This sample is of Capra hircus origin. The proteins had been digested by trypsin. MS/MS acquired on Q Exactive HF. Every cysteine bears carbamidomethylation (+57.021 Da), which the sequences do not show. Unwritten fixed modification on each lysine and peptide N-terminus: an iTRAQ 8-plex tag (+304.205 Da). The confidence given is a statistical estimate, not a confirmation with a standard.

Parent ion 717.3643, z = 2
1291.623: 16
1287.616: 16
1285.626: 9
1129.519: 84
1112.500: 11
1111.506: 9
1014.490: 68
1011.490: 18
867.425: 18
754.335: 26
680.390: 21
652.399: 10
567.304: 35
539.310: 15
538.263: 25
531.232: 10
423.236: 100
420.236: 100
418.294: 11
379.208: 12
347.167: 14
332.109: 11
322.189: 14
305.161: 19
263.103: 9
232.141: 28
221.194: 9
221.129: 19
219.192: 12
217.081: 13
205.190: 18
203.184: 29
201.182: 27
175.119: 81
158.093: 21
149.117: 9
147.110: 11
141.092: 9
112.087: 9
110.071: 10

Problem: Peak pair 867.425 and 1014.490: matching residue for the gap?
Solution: Taking the difference yields 147.065, in agreement with phenylalanine (F), residue mass 147.068.

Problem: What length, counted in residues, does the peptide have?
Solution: A total of 9 residues.

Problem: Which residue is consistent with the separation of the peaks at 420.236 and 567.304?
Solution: Here the gap is 147.068, a match for phenylalanine (F) with its residue mass of 147.068.

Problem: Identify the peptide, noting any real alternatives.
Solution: DFLSEDTFR (near certain)

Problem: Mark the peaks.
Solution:
175.119,y1+
322.189,y2+
423.236,y3+
538.263,y4+
754.335,y6+
867.425,y7+
1014.490,y8+
420.236,b1+
567.304,b2+
680.390,b3+
1011.490,b6+
158.093,y1-NH3+
305.161,y2-NH3+
539.310,a2+
652.399,a3+
217.081,int(SE)
332.109,int(SED)
112.087,immonium R-NH3

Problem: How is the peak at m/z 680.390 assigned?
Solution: The signal at m/z 680.390 corresponds to b3+, namely the first 3 residues (DFL), charge 1+.

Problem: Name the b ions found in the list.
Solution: b1, b2, b3 and b6.